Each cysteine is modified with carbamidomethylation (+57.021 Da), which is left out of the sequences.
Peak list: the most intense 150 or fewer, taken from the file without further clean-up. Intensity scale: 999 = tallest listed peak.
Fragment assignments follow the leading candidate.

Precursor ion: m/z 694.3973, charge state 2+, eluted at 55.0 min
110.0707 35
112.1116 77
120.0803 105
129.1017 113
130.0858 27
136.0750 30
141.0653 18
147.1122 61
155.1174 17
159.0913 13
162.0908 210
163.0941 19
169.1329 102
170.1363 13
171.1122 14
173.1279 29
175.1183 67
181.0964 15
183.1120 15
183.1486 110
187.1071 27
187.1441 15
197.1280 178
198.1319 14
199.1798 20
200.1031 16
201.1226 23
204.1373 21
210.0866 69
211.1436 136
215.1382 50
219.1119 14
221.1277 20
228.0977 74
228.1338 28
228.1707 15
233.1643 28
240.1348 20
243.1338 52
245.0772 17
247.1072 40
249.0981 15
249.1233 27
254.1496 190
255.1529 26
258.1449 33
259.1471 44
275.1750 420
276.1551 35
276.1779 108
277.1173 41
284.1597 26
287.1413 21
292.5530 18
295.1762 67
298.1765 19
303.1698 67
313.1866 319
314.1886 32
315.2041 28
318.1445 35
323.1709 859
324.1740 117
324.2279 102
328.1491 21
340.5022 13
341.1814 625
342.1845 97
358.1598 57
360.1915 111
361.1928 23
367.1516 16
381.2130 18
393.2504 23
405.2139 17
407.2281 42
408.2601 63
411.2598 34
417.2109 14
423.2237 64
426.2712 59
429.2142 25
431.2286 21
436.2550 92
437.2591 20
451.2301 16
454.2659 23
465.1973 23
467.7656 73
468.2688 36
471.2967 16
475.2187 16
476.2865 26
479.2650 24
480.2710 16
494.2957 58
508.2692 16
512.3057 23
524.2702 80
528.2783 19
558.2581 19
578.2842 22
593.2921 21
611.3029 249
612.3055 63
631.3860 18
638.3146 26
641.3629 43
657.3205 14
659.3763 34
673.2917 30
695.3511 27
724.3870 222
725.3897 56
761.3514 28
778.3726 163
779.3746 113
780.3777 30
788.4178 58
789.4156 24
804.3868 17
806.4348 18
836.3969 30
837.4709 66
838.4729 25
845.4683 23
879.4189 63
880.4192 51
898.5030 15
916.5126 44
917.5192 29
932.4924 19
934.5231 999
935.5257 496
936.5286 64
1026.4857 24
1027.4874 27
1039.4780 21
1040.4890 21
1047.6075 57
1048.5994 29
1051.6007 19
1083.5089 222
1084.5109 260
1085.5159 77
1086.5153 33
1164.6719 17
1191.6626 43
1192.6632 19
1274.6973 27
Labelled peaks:
m/z 112.11: a1
m/z 120.08: imm. F
m/z 129.10: y1-H2O
m/z 130.09: y1-NH3
m/z 147.11: y1
m/z 169.13: a2
m/z 170.14: a2 M+1
m/z 173.13: internal SI-CO
m/z 183.11: internal SI-H2O
m/z 183.15: internal IP-CO
m/z 197.13: b2
m/z 198.13: b2 M+1
m/z 201.12: internal SI
m/z 211.14: internal IP
m/z 221.13: internal TF-CO
m/z 249.12: internal TF
m/z 254.15: b3
m/z 255.15: b3 M+1
m/z 258.14: y2-H2O
m/z 276.16: y2
m/z 277.12: internal FE
m/z 298.18: internal SIP
m/z 313.19: a4
m/z 314.19: a4 M+1
m/z 323.17: b4-H2O
m/z 324.17: b4-H2O M+1
m/z 324.23: internal IPI
m/z 341.18: b4
m/z 342.18: b4 M+1
m/z 405.21: y3-H2O
m/z 411.26: internal SIPI
m/z 423.22: y3
m/z 426.27: a5
m/z 436.26: b5-H2O
m/z 437.26: b5-H2O M+1
m/z 454.27: b5
m/z 465.20: internal STFE
m/z 467.77: y8++
m/z 468.27: y8++ M+1
m/z 512.31: internal PIIST
m/z 524.27: y4
m/z 593.29: y5-H2O
m/z 611.30: y5
m/z 612.31: y5 M+1
m/z 659.38: internal PIISTF
m/z 724.39: y6
m/z 725.39: y6 M+1
m/z 837.47: y7
m/z 838.47: y7 M+1
m/z 916.51: y8-H2O
m/z 917.52: y8-H2O M+1
m/z 934.52: y8
m/z 935.53: y8 M+1
m/z 936.53: y8 M+2
m/z 1047.61: y9
m/z 1191.66: y11
m/z 1192.66: y11 M+1
Proposed sequence: (+26.02)-IGGSIPIISTFEK 0.85
Matched intensity: 62%
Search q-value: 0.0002
Order not shown by the fragments: I1-G2

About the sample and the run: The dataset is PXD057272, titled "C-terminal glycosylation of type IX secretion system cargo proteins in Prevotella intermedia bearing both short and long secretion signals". Organism(s): Prevotella intermedia ATCC 25611 = DSM 20706. The sample: strain: ATCC 25611; medium: brain-heart infusion and tryptic soy broth with hemin, vitamin K and cysteine; time: 24 h growth. The peptides come from proteins digested with trypsin. The spectra were recorded on Orbitrap Fusion Lumos.